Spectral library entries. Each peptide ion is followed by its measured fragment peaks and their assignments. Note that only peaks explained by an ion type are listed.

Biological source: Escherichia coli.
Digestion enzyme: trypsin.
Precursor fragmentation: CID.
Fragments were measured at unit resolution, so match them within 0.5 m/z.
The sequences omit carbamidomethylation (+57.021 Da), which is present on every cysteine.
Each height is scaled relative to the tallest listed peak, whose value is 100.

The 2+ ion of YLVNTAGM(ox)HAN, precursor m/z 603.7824
249.12 8 a2
277.13 9 b2
376.10 3 b3
465.62 9 y9++
537.62 10 b10++
545.13 11 y5
591.27 3 b5
594.61 100 precursor-H2O++
616.15 8 y6
717.14 6 y7
814.16 3 y8-NH3
831.20 21 y8
832.19 5 y8 iso1
930.31 16 y9
931.30 3 y9 iso1
Confidence: 0.95